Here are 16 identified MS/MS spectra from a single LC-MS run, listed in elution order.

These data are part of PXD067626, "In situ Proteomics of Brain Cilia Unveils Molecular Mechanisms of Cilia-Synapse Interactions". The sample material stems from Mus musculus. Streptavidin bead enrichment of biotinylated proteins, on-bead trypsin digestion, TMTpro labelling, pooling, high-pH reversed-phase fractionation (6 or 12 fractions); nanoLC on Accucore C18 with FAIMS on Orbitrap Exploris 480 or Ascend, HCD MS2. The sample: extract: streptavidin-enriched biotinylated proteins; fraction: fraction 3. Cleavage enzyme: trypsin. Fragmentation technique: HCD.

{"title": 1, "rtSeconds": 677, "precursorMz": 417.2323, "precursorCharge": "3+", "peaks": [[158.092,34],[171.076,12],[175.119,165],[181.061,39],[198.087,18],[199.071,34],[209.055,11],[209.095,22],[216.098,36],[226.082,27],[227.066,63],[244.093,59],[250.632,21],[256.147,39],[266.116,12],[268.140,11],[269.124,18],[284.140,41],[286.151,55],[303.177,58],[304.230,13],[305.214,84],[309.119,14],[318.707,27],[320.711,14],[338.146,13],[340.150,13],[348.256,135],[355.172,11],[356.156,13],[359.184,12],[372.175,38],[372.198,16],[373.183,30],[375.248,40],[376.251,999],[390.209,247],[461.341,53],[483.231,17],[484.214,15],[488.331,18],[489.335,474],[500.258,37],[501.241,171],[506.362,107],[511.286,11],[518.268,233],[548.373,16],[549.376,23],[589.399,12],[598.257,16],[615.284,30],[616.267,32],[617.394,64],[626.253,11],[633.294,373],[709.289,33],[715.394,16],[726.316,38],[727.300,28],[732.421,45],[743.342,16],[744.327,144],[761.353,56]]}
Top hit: [TMTpro]-ALQDQSQR
How sure: near certain
Other possibilities: none
Modifications: a TMTpro tag on the N-terminus
Formula: C45[13C]7H89N15[15N]2O18
Bonds covered: 7 of 7
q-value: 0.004
Neutral mass: 1248.675 Da
Fragment annotation:
158.092  y1-NH3
175.119  y1
198.087  internal QS-H2O
216.098  internal QS
244.093  internal QD
250.632  y4-H2O^2
286.151  y2-NH3
303.177  y2
305.214  cleaved tag
348.256  a1
372.175  y6-H2O^2
372.198  y3-H2O
373.183  y3-NH3
376.251  b1
390.209  y3
461.341  a2
489.335  b2
500.258  y4-H2O
501.241  y4-NH3
518.268  y4
589.399  a3
615.284  y5-H2O
616.267  y5-NH3
617.394  b3
633.294  y5
715.394  b4-NH3
732.421  b4
743.342  y6-H2O
744.327  y6-NH3
761.353  y6

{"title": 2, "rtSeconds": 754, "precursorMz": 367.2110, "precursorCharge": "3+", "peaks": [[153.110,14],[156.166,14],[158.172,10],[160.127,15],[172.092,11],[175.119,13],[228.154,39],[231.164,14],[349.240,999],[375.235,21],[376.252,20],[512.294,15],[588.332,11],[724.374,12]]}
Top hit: [TMTpro]-APDHSLR
How sure: very likely
Other possibilities: none
Modifications: a TMTpro tag on the N-terminus
Formula: C41[13C]7H79N13[15N]2O14
Bonds covered: 4 of 6
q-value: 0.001
Neutral mass: 1098.611 Da
Fragment annotation:
175.119  y1
375.235  y3
376.252  b1
512.294  y4
588.332  b3
724.374  y6

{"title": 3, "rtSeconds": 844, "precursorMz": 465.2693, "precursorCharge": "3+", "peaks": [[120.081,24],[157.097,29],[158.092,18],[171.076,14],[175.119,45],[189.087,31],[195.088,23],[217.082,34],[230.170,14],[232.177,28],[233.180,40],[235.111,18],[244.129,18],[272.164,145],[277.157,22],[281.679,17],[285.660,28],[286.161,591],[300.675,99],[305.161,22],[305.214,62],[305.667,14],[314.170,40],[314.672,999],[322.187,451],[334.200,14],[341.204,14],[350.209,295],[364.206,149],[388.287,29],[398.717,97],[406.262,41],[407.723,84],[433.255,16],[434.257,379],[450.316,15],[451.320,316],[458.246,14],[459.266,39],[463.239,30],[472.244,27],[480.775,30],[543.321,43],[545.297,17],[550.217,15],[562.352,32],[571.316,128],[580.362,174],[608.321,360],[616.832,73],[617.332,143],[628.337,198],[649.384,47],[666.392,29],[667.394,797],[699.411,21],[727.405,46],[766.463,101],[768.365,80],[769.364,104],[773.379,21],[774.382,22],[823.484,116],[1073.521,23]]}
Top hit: [TMTpro]-EHGVSEK[TMTpro]
How sure: near certain
Other possibilities: none
Modifications: a TMTpro tag on the N-terminus and a TMTpro tag on K7
Formula: C48[13C]14H102N12[15N]4O19
Bonds covered: 6 of 6
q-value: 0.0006
Neutral mass: 1392.786 Da
Fragment annotation:
157.097  internal GV
189.087  internal SE-CO
195.088  internal HG
217.082  internal SE
244.129  internal GVS
277.157  b2-H2O^2
281.679  y2-H2O^2
286.161  b2^2
305.214  cleaved tag
305.667  b3-H2O^2
314.672  b3^2
334.200  y3^2
364.206  b4^2
398.717  b5-H2O^2
406.262  a1
407.723  b5^2
434.257  b1
451.320  y1
459.266  precursor-H2O^3
463.239  b6-H2O^2
472.244  b6^2
480.775  y6^2
543.321  a2
562.352  y2-H2O
571.316  b2
580.362  y2
628.337  b3
649.384  y3-H2O
667.394  y3
699.411  a4
727.405  b4
766.463  y4
823.484  y5

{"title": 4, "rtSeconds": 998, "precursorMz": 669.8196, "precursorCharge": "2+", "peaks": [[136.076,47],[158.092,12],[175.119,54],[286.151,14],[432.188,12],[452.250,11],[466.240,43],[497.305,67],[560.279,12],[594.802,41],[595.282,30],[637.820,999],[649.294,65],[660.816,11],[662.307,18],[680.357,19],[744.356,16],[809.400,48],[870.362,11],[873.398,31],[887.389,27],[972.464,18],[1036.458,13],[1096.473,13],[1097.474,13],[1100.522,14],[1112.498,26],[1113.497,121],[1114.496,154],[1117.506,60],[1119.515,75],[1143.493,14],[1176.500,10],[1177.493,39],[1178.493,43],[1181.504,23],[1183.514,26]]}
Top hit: [TMTpro]-M[Oxidation]YEEYQR
How sure: very likely
Other possibilities: none
Modifications: a TMTpro tag on the N-terminus and oxidation on M1
Formula: C52[13C]7H88N12[15N]2O19S
Bonds covered: 5 of 6
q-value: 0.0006
Neutral mass: 1337.625 Da
Fragment annotation:
136.076  imm Y
158.092  y1-NH3
175.119  y1
286.151  y2-NH3
452.250  b1
466.240  y3
595.282  y4
637.820  precursor-CH4SO^2
660.816  precursor-H2O^2
680.357  b3-CH4SO
744.356  b3
809.400  b4-CH4SO
870.362  y6-NH3
873.398  b4
887.389  y6
972.464  b5-CH4SO
1036.458  b5
1100.522  b6-CH4SO

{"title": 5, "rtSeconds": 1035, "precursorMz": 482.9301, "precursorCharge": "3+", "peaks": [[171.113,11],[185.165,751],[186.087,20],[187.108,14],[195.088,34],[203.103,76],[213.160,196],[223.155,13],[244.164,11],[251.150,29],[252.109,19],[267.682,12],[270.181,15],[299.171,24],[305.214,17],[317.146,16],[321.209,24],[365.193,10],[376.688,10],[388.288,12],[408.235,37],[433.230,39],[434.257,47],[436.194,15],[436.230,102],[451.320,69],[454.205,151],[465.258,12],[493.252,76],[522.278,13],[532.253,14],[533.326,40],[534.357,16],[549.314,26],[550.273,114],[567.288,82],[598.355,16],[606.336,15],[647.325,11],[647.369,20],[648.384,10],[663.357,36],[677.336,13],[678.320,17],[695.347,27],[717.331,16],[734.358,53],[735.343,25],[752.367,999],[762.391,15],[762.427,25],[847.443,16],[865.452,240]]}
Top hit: [TMTpro]-EVNDSM[Oxidation]K[TMTpro]
How sure: very likely
Other possibilities: none
Modifications: a TMTpro tag on the N-terminus, oxidation on M6 and a TMTpro tag on K7
Formula: C48[13C]14H105N11[15N]4O21S
Bonds covered: 6 of 6
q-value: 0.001
Neutral mass: 1445.768 Da
Fragment annotation:
305.214  cleaved tag
434.257  b1
451.320  y1
533.326  b2
534.357  y2-CH4SO
598.355  y2
647.369  b3
762.391  b4

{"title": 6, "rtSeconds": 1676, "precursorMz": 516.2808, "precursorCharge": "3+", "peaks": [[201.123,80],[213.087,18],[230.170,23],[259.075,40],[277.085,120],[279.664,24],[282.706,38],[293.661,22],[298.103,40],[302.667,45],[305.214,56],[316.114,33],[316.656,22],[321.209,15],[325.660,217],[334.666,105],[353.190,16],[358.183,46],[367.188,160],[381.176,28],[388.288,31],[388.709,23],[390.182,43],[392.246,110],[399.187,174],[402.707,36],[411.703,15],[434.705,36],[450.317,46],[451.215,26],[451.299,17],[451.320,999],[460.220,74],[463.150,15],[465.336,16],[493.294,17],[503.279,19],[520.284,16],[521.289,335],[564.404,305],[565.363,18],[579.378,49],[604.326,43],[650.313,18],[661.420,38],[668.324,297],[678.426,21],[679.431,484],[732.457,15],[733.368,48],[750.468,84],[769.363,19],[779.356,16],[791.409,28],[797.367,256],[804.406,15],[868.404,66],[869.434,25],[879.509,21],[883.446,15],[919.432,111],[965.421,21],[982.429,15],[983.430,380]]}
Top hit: [TMTpro]-SEM[Oxidation]EADIK[TMTpro]
How sure: near certain
Other possibilities: none
Modifications: a TMTpro tag on the N-terminus, oxidation on M3 and a TMTpro tag on K8
Formula: C53[13C]14H113N11[15N]4O23S
Bonds covered: 7 of 7
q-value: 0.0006
Neutral mass: 1545.821 Da
Fragment annotation:
259.075  internal EM[Oxidation]-H2O
277.085  internal EM[Oxidation]
282.706  y2^2
298.103  internal EAD-H2O
305.214  cleaved tag
316.114  internal EAD
392.246  b1
451.320  y1
463.150  internal M[Oxidation]EAD
493.294  a2
503.279  b2-H2O
521.289  b2
564.404  y2
604.326  b3-CH4SO
650.313  b3-H2O
661.420  y3-H2O
668.324  b3
679.431  y3
732.457  y4-H2O
733.368  b4-CH4SO
750.468  y4
779.356  b4-H2O
797.367  b4
804.406  b5-CH4SO
868.404  b5
879.509  y5
919.432  b6-CH4SO
965.421  b6-H2O
983.430  b6

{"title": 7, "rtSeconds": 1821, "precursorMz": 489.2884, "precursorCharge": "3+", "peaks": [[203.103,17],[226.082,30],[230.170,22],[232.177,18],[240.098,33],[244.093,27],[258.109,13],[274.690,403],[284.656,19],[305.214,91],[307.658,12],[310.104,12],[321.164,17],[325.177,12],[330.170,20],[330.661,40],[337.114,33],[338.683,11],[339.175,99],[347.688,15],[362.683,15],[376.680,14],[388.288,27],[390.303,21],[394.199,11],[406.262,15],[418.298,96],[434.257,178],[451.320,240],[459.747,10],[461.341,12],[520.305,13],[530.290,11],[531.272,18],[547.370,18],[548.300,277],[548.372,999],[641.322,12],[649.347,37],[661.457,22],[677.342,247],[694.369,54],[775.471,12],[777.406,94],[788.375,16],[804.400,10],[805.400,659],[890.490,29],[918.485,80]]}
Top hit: [TMTpro]-ENEQIPK[TMTpro]
How sure: near certain
Other possibilities: none
Modifications: a TMTpro tag on the N-terminus and a TMTpro tag on K7
Formula: C52[13C]14H110N12[15N]4O20
Bonds covered: 6 of 6
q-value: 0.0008
Neutral mass: 1464.843 Da
Fragment annotation:
226.082  internal NE-H2O
240.098  internal EQ-H2O
244.093  internal NE
258.109  internal EQ
274.690  y2^2
305.214  cleaved tag
406.262  a1
434.257  b1
451.320  y1
520.305  a2
530.290  b2-H2O
531.272  b2-NH3
548.300  b2
548.372  y2
649.347  a3
661.457  y3
677.342  b3
777.406  a4
788.375  b4-NH3
805.400  b4
890.490  a5
918.485  b5

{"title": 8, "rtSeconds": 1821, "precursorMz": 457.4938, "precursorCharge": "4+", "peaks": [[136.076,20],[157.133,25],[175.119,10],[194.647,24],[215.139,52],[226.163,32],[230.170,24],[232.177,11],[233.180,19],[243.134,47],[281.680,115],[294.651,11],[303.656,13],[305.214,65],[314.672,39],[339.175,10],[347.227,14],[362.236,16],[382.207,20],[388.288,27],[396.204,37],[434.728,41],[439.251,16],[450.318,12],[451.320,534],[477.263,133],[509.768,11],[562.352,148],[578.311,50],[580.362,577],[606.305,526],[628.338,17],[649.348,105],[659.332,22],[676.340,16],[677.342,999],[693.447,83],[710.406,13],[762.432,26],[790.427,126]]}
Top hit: [TMTpro]-HADYLNDDQK[TMTpro]
How sure: very likely
Other possibilities: none
Modifications: a TMTpro tag on the N-terminus and a TMTpro tag on K10
Formula: C67[13C]14H125N17[15N]4O26
Bonds covered: 4 of 9
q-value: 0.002
Neutral mass: 1825.946 Da
Fragment annotation:
136.076  imm Y
226.163  y1^2
281.680  y2-NH3^2
305.214  cleaved tag
314.672  b3^2
396.204  b4^2
451.320  y1
509.768  b6^2
562.352  y2-NH3
628.338  b3

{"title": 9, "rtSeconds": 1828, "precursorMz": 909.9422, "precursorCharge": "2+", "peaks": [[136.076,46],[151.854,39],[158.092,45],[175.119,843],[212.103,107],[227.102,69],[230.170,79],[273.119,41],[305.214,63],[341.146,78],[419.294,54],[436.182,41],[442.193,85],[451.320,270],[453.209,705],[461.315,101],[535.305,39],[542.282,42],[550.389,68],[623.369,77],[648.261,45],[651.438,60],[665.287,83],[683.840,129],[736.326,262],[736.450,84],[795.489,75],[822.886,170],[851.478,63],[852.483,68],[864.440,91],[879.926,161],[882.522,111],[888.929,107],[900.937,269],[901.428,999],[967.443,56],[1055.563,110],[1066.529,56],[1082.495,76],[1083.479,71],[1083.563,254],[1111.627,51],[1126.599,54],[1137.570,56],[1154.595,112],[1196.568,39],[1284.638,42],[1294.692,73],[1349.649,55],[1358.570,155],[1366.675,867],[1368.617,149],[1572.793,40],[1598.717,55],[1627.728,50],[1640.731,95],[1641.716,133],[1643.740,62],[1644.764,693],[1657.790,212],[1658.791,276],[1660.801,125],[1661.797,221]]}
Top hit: [TMTpro]-RYIC[Carbamidomethyl]GEAPDYDR
How sure: very likely
Other possibilities: none
Modifications: a TMTpro tag on the N-terminus and carbamidomethylation on C4
Formula: C72[13C]7H120N20[15N]2O25S
Bonds covered: 5 of 11
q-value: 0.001
Neutral mass: 1817.870 Da
Fragment annotation:
136.076  imm Y
158.092  y1-NH3
175.119  y1
273.119  y2-NH3
305.214  cleaved tag
436.182  y3-NH3
453.209  y3
461.315  b1
542.282  b6^2
648.261  y5-NH3
665.287  y5
683.840  b9^2
736.326  y6
822.886  b11^2
900.937  precursor-H2O^2
901.428  precursor-NH3^2
1055.563  a6
1066.529  b6-NH3
1083.563  b6
1126.599  a7
1137.570  b7-NH3
1154.595  b7
1349.649  b9-NH3
1358.570  y11
1366.675  b9
1627.728  b11-NH3
1644.764  b11

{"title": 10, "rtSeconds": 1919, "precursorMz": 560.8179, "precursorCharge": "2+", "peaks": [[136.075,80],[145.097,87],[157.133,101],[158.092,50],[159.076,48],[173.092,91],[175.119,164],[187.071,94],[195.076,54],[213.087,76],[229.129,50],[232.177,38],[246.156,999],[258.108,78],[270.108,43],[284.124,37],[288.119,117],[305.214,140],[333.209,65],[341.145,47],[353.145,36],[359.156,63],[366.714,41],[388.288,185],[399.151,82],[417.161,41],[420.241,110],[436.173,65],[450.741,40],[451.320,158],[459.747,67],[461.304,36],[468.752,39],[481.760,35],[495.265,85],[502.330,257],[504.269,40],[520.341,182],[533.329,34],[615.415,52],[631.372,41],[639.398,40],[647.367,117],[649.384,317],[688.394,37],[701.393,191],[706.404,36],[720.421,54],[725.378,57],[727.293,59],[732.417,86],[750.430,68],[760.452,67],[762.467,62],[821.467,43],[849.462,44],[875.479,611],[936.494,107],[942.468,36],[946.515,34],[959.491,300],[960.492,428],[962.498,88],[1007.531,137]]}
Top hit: [TMTpro]-DLNIDAR
How sure: very likely
Other possibilities: none
Modifications: a TMTpro tag on the N-terminus
Formula: C41[13C]7H82N12[15N]2O16
Bonds covered: 6 of 6
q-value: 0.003
Neutral mass: 1119.621 Da
Fragment annotation:
158.092  y1-NH3
175.119  y1
229.129  y2-NH3
246.156  y2
305.214  cleaved tag
420.241  b1
533.329  b2
647.367  b3
701.393  y6
760.452  b4
875.479  b5
946.515  b6

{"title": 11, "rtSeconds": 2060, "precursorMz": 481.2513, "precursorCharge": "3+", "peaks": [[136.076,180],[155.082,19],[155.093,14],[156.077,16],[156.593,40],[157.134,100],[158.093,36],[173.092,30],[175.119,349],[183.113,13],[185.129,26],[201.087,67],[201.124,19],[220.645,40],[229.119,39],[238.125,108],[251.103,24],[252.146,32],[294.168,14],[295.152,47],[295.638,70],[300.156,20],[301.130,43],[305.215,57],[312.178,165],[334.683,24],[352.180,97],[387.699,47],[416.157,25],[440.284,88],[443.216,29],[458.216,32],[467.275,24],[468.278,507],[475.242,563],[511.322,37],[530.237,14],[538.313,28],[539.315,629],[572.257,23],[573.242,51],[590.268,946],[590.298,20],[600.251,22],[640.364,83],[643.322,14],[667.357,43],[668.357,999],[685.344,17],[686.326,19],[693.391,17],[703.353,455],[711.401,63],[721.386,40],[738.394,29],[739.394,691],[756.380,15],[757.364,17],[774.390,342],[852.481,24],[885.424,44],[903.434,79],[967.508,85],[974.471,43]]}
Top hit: [TMTpro]-YAEALDYHR
How sure: near certain
Other possibilities: none
Modifications: a TMTpro tag on the N-terminus
Formula: C59[13C]7H97N15[15N]2O19
Bonds covered: 8 of 8
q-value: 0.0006
Neutral mass: 1440.732 Da
Fragment annotation:
136.076  imm Y
156.593  y2^2
157.134  internal AL-CO
158.093  y1-NH3
173.092  internal AE-CO
175.119  y1
185.129  internal AL
201.087  internal AE
201.124  internal LD-CO
229.119  internal LD
238.125  y3^2
294.168  y2-H2O
295.152  y2-NH3
295.638  y4^2
300.156  internal ALD
301.130  internal YH
305.215  cleaved tag
312.178  y2
352.180  y5^2
387.699  y6^2
416.157  internal DYH
440.284  a1
443.216  y7-H2O^2
458.216  y3-NH3
468.278  b1
475.242  y3
511.322  a2
539.315  b2
572.257  y4-H2O
573.242  y4-NH3
590.268  y4
640.364  a3
668.357  b3
685.344  y5-H2O
686.326  y5-NH3
703.353  y5
711.401  a4
721.386  b4-H2O
739.394  b4
756.380  y6-H2O
757.364  y6-NH3
774.390  y6
852.481  b5
885.424  y7-H2O
903.434  y7
967.508  b6
974.471  y8

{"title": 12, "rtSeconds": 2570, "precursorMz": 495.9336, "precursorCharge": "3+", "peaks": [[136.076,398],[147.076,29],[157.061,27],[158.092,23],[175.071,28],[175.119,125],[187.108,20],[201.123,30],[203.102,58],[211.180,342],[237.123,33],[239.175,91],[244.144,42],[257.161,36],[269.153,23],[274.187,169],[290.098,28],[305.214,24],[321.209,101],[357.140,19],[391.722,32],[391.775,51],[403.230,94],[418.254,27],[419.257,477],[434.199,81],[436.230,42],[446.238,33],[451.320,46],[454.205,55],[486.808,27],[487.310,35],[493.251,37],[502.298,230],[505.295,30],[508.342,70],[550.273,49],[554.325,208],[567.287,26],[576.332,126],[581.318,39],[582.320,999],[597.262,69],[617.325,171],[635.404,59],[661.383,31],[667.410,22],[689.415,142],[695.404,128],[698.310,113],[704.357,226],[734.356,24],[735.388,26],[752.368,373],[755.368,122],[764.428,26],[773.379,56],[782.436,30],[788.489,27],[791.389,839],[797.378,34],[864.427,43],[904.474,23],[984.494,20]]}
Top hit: [TMTpro]-NYLSSDVEVR
How sure: near certain
Other possibilities: none
Modifications: a TMTpro tag on the N-terminus
Formula: C58[13C]7H105N15[15N]2O22
Bonds covered: 9 of 9
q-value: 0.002
Neutral mass: 1484.779 Da
Fragment annotation:
136.076  imm Y
147.076  internal SS-CO
157.061  internal SS-H2O
158.092  y1-NH3
175.071  internal SS
175.119  y1
201.123  internal LS
257.161  y2-NH3
274.187  y2
290.098  internal SSD
305.214  cleaved tag
403.230  y3
419.257  b1
502.298  y4
554.325  a2
582.320  b2
617.325  y5
667.410  a3
695.404  b3
704.357  y6
764.428  b4-H2O
773.379  y7-H2O
782.436  b4
791.389  y7
904.474  y8
984.494  b6

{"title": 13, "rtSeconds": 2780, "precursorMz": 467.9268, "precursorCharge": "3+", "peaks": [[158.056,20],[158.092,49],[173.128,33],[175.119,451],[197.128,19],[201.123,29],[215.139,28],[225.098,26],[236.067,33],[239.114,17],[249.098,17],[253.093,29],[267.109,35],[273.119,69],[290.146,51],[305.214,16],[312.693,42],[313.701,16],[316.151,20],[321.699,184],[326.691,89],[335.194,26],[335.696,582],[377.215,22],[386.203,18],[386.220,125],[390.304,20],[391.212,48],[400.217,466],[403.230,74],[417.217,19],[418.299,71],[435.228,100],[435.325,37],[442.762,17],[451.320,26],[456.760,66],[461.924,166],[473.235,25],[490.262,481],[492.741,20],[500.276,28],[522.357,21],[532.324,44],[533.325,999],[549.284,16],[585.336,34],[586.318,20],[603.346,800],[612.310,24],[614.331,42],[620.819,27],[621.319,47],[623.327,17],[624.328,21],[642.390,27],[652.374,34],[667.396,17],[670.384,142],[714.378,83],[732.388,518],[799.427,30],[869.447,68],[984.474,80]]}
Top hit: [TMTpro]-LDHELSLDR
How sure: near certain
Other possibilities: none
Modifications: a TMTpro tag on the N-terminus
Formula: C54[13C]7H101N15[15N]2O20
Bonds covered: 8 of 8
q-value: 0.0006
Neutral mass: 1400.759 Da
Fragment annotation:
158.092  y1-NH3
173.128  internal LS-CO
175.119  y1
201.123  internal LS
225.098  internal DH-CO
239.114  internal HE-CO
249.098  internal HE-H2O
253.093  internal DH
267.109  internal HE
273.119  y2-NH3
290.146  y2
305.214  cleaved tag
316.151  internal SLD
326.691  b3-H2O^2
335.696  b3^2
386.203  y3-NH3
390.304  a1
391.212  b4-H2O^2
400.217  b4^2
403.230  y3
418.299  b1
435.228  y7^2
456.760  b5^2
461.924  precursor-H2O^3
473.235  y4-NH3
490.262  y4
492.741  y8^2
500.276  b6^2
533.325  b2
585.336  y5-H2O
586.318  y5-NH3
603.346  y5
614.331  b8^2
642.390  a3
652.374  b3-H2O
670.384  b3
714.378  y6-H2O
732.388  y6
799.427  b4
869.447  y7
984.474  y8

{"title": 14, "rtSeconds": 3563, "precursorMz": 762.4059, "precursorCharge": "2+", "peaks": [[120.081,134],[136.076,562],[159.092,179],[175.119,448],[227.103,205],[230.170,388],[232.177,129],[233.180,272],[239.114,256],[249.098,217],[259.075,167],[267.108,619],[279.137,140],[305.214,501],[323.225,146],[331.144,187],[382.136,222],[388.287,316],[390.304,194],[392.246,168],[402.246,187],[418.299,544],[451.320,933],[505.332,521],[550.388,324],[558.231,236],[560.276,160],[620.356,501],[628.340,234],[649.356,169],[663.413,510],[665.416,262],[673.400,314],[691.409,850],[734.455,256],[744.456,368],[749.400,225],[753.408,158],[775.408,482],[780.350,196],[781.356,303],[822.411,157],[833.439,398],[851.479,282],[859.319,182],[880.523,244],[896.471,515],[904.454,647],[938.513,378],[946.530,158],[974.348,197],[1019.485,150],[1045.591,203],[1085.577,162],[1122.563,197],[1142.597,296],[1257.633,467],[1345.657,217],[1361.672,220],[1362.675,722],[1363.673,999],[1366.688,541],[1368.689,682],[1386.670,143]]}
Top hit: [TMTpro]-SIDEFPEINR
How sure: near certain
Other possibilities: none
Modifications: a TMTpro tag on the N-terminus
Formula: C61[13C]7H107N15[15N]2O22
Bonds covered: 7 of 9
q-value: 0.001
Neutral mass: 1522.797 Da
Fragment annotation:
120.081  imm F
175.119  y1
305.214  cleaved tag
392.246  b1
402.246  y3
505.332  b2
620.356  b3
628.340  y5
749.400  b4
775.408  y6
896.471  b5
904.454  y7
1019.485  y8
1122.563  b7

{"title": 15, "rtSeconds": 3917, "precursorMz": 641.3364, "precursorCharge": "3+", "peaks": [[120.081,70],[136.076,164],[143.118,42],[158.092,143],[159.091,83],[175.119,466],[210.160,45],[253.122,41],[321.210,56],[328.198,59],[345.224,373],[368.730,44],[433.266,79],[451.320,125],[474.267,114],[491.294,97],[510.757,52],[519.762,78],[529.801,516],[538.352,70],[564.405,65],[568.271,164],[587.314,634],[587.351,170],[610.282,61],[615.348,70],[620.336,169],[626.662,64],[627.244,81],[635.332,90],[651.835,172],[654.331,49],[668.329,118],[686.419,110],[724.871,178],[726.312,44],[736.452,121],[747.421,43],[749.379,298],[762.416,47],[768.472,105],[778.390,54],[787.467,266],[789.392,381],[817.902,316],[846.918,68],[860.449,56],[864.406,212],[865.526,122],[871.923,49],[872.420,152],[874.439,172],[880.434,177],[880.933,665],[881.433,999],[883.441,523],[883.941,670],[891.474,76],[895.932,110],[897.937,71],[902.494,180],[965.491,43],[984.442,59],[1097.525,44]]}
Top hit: [TMTpro]-WEEDRDTVIEGLR
How sure: near certain
Other possibilities: none
Modifications: a TMTpro tag on the N-terminus
Formula: C77[13C]7H133N21[15N]2O28
Bonds covered: 12 of 12
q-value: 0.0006
Neutral mass: 1920.987 Da
Fragment annotation:
158.092  y1-NH3
159.091  imm W
175.119  y1
328.198  y3-NH3
345.224  y3
474.267  y4
491.294  b1
510.757  b5^2
529.801  y9^2
568.271  b6^2
587.314  y10^2
587.351  y5
610.282  b7-NH3^2
620.336  b2
635.332  precursor-H2O^3
651.835  y11^2
668.329  b8^2
686.419  y6
724.871  b9^2
749.379  b3
787.467  y7
789.392  b10^2
817.902  b11^2
864.406  b4
874.439  b12^2
902.494  y8

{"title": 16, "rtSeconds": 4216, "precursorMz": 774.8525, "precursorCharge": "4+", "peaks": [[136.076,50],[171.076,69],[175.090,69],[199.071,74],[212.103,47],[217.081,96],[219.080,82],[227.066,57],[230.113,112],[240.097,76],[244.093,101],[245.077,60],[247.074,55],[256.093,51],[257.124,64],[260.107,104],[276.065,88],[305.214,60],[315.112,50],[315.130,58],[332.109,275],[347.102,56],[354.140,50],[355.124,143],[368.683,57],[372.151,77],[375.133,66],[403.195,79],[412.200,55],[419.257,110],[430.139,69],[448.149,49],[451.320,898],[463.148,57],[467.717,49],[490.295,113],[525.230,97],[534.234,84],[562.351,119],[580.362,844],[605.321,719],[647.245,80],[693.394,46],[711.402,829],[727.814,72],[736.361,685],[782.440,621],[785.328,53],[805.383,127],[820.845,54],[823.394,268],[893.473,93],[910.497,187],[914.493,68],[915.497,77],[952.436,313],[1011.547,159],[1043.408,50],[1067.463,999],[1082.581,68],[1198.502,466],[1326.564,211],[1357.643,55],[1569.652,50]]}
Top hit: [TMTpro]-NADMSEDMQQDAVDC[Carbamidomethyl]ATQAMEK[TMTpro]
How sure: near certain
Other possibilities: none
Modifications: a TMTpro tag on the N-terminus, carbamidomethylation on C15 and a TMTpro tag on K22
Formula: C111[13C]14H204N30[15N]4O48S4
Bonds covered: 18 of 21
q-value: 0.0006
Neutral mass: 3095.381 Da
Fragment annotation:
199.071  internal SE-H2O
212.103  internal TQ-H2O
217.081  internal SE
219.080  internal MS
227.066  internal ED-H2O
230.113  internal TQ
244.093  internal QD
245.077  internal ED
247.074  internal DM
257.124  internal QQ
260.107  internal MQ
276.065  internal DC[Carbamidomethyl]
305.214  cleaved tag
315.130  internal QDA
332.109  internal SED
347.102  internal DC[Carbamidomethyl]A
372.151  internal QQD
375.133  internal DMQ
419.257  b1
448.149  internal DC[Carbamidomethyl]AT
451.320  y1
463.148  internal DMSE
490.295  b2
562.351  y2-H2O
580.362  y2
605.321  b3
693.394  y3-H2O
711.402  y3
736.361  b4
782.440  y4
805.383  b5-H2O
823.394  b5
893.473  y5-NH3
910.497  y5
952.436  b6
1011.547  y6
1067.463  b7
1082.581  y7
1198.502  b8
1326.564  b9
1357.643  y9
1569.652  b11